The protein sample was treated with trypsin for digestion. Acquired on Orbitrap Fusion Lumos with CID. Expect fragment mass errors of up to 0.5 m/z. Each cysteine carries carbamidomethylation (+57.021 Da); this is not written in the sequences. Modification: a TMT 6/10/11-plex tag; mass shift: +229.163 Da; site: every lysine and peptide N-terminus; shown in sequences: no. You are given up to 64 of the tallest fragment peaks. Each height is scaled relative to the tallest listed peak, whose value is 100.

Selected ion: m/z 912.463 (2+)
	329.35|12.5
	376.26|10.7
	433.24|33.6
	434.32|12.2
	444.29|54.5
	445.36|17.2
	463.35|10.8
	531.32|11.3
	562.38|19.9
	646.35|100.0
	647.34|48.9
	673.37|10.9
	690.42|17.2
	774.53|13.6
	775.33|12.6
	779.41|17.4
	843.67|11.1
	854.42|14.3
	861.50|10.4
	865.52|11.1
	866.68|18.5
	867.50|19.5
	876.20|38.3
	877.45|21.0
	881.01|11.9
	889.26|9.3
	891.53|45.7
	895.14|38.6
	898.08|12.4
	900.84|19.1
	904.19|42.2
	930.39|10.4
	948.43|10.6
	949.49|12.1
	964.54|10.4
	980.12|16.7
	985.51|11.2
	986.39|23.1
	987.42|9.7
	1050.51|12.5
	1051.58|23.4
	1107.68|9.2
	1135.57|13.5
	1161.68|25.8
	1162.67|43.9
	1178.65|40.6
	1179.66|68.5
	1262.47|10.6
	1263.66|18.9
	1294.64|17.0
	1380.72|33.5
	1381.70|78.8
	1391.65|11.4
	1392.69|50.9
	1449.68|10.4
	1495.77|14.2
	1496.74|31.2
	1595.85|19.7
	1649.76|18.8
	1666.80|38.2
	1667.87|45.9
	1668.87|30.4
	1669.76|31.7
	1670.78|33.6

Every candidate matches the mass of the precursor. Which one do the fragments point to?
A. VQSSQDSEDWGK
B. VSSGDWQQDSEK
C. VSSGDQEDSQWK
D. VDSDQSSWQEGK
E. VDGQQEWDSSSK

D, namely VDSDQSSWQEGK. Ion types: b and y; matched: 5 for A, 4 for B, 6 for C, 18 for D and 7 for E.

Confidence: confident
Peak identities:
  329.35 b1
  376.26 y1
  433.24 y2
  434.32 y2 13C
  444.29 b2
  445.36 b2 13C
  531.32 b3
  562.38 y3
  646.35 b4
  647.34 b4 13C
  673.37 y4-NH3
  690.42 y4
  774.53 b5
  861.50 b6
  930.39 b7-H2O
  948.43 b7
  1050.51 y7
  1161.68 y8-NH3
  1178.65 y8
  1262.47 b9
  1380.72 y10
  1391.65 b10
  1495.77 y11